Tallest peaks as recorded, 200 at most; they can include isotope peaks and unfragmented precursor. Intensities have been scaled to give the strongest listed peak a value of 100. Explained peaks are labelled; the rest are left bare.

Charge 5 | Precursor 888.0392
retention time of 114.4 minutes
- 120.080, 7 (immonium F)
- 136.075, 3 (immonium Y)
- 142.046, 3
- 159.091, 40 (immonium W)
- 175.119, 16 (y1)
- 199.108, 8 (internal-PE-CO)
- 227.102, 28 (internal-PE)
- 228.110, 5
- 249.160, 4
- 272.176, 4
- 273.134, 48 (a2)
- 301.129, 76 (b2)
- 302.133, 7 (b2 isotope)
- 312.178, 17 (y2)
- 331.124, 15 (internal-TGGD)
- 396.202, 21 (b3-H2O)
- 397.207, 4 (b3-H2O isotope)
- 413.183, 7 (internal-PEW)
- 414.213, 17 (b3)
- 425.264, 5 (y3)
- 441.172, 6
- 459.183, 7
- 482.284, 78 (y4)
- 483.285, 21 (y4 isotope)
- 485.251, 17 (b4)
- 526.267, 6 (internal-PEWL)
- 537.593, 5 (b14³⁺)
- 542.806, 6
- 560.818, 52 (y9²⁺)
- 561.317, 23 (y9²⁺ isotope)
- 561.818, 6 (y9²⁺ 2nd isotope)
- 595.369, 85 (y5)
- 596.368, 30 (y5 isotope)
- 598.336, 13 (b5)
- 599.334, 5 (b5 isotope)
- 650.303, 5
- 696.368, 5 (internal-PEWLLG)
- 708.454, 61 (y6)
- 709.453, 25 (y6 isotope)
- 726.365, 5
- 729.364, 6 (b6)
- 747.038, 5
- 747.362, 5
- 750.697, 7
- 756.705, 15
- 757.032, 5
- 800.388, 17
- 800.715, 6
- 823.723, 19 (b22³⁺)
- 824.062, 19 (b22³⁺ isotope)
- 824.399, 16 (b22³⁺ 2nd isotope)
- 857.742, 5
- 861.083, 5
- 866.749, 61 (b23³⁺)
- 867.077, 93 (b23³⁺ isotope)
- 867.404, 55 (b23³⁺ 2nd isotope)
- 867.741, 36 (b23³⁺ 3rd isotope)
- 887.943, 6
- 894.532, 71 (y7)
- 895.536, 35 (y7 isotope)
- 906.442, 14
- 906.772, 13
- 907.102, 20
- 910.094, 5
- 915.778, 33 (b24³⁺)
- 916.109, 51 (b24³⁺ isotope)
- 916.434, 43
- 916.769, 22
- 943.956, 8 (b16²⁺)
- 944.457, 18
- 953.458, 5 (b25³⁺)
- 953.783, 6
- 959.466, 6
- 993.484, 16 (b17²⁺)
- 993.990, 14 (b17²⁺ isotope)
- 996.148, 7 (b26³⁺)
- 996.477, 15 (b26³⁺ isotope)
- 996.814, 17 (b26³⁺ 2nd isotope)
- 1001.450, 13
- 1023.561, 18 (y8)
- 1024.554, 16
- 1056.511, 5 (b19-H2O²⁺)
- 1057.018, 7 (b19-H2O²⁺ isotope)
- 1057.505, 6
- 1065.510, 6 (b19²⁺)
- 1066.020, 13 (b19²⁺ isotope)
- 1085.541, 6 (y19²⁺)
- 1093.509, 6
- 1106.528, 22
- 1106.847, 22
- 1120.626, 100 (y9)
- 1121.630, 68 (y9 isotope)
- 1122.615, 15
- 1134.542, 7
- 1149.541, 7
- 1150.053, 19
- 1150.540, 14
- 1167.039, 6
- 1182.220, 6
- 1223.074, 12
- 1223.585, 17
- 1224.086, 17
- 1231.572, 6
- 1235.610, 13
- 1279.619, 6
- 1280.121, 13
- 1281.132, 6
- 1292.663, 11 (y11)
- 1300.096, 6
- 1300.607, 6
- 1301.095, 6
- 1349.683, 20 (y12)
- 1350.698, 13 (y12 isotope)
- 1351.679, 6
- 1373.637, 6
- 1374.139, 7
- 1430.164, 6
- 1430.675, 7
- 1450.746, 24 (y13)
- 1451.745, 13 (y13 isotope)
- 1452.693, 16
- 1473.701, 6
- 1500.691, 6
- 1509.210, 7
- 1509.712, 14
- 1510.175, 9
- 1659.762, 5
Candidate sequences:
1. HYIAIMAAARHQC[+57.0215]SYLVGSHMAEFLQTGGDPEWLLGLHR, probability 0.99
Calculated monoisotopic mass: 4435.1565 Da | Precursor mass error: +0.7 ppm | Explained intensity: 72% | Protein match: Sestrin-2 (SESN2, P58004) | Taxon: Homo sapiens | Order taken from the database: H1-Y2, A7-S14, Y15-L16, G18-S19, M21-A22, G29-D30

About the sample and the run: Taxonomy: Homo sapiens. Sample details: strain: HepG2; material: cell lysate; extract: anti-Flag pull-down; time: 24 h after adenovirus. enzyme=trypsin. These are HCD spectra acquired on Orbitrap Fusion.